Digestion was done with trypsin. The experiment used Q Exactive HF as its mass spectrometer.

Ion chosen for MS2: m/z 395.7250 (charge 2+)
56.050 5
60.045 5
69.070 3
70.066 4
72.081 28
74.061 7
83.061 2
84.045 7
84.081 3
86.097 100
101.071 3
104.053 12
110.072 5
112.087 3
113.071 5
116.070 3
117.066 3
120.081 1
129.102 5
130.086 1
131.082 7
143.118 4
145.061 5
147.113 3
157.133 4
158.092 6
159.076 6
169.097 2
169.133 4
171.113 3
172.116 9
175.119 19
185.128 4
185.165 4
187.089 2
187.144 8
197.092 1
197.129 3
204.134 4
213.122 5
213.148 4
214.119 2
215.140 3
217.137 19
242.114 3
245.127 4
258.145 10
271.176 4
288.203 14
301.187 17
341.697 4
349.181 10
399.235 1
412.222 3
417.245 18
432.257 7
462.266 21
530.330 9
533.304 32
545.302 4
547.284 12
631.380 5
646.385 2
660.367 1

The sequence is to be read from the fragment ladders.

For precursor m/z 395.7250 and charge 2+: neutral mass 789.435 Da.

Take water plus a proton (19.018) as the start and read the y series from the C-terminus:
y1 175.119: +156.101 = R
y3 349.181: +174.062 = possibly S + S
y4 462.266: +113.085 = L/I
y5 533.304: +71.038 = A
y6 646.385: +113.081 = L/I
Delta (MH+ - last y): 144.06 = tentatively G + S, order unknown

The b ions, taken from the N-terminus, build up from a proton (1.007):
b2 145.061: +144.054 = tentatively G + S, order unknown
b3 258.145: +113.084 = L/I

Partial sequence: [gap 144.054]LAL[gap 174.062]R. Leu and Ile weigh the same, so both are written L.

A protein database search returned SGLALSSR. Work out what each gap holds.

144.054 = SG (calculated 144.053)
174.062 = SS (calculated 174.064)
Whole peptide: calculated 789.434 Da, measured 789.435.

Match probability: 95%
Peak identities:
86.097: imm(L/I)
533.304: y5
462.266: y4
175.119: y1
258.145: b3
349.181: y3
158.092: y1-NH3
145.061: b2
60.045: a1
185.128: internal-LA
157.133: internal-LA-CO
143.118: internal-GL-CO
245.127: y2-NH3
117.066: a2
112.087: imm(R-NH3)
171.113: internal-GL
646.385: y6